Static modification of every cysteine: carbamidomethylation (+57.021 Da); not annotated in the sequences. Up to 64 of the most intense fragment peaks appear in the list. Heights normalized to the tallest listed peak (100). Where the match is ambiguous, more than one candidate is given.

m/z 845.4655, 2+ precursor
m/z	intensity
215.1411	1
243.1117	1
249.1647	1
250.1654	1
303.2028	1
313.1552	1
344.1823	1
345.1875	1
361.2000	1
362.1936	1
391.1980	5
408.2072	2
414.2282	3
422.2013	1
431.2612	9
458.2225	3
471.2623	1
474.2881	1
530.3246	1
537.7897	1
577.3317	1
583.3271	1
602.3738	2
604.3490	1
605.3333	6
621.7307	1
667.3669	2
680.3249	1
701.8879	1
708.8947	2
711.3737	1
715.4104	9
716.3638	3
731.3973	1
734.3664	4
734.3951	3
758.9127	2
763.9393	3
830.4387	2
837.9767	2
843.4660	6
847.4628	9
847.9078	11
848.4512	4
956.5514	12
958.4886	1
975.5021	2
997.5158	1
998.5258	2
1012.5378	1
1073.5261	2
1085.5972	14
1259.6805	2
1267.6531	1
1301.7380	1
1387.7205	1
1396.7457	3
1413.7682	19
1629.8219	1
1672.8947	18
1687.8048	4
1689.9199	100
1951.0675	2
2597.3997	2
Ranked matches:
* YINK[hydroxyisobutyryl]EIQNAVQGVK [strong, 90%]
Formula: C75H124N20O24; Theoretical neutral mass: 1688.9097 Da; Mass error: +4.0 ppm; Bond coverage: 10 of 13; From protein: Clusterin (Clu, Q06890); Observed mass: 1688.916 Da
Ions assigned: [(1689.92, "parent"), (1413.77, "y12"), (1085.60, "y10"), (956.55, "y9"), (847.46, "b6"), (431.26, "y4"), (715.41, "y7"), (843.47, "y8"), (605.33, "b4"), (391.20, "b3"), (734.37, "b5"), (414.23, "y4-NH3"), (716.36, "b5-H2O"), (1396.75, "y12-NH3"), (458.22, "int NK[hydroxyisobutyryl]E"), (763.94, "y13^2"), (830.44, "b6-NH3"), (975.50, "b7"), (1259.68, "b10"), (1387.72, "b11"), (530.32, "y5"), (249.16, "a2"), (577.33, "a4"), (303.20, "y3"), (958.49, "b7-NH3")]

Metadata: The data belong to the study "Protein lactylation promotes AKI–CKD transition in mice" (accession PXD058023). organism=Mus musculus. Sample details: material: kidney. The enzyme used for digestion was trypsin. MS used: timsTOF Pro. These are deconvoluted peaks, so an ion of higher charge, the precursor included, can appear at its 1+ m/z.